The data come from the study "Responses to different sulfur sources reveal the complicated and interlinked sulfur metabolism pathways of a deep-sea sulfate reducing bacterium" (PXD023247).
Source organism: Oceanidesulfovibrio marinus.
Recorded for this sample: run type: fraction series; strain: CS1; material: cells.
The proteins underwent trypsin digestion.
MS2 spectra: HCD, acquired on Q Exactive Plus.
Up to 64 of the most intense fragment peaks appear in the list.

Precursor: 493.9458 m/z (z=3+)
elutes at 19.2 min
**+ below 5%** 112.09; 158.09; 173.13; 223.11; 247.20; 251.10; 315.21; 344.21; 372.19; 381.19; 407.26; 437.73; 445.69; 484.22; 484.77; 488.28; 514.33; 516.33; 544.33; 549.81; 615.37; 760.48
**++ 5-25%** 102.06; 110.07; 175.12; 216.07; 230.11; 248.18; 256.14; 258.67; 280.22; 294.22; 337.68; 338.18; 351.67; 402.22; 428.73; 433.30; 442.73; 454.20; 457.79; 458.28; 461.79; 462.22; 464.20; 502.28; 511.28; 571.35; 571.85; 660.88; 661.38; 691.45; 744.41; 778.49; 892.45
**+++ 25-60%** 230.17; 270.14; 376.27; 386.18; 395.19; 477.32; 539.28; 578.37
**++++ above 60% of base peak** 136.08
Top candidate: (tmt)-GDHYSLTTK(tmt) (99%)
PTMs: a TMT 6/10/11-plex tag on the N-terminus and a TMT 6/10/11-plex tag on K9; Chemical formula: C60[13C]8H108N14[15N]2O20; Calculated mass: 1478.8135 Da; Mass error: +1.4 ppm; Observed mass: 1478.816 Da; Residues the ladder does not order: G1-D2
Explained peaks: 376.27 [y1], 477.32 [y2], 578.37 [y3], 691.45 [y4], 778.49 [y5], 402.22 [b2], 539.28 [b3], 270.14 [b3^2], 351.67 [b4^2], 395.19 [b5^2], 760.48 [y5-18], 386.18 [b5-18^2], 442.73 [b6-18^2], 511.28 [a3], 223.11 [YS-28 internal], 251.10 [YS internal], 110.07 [immonium H], 136.08 [immonium Y], 230.17 [cleaved tag]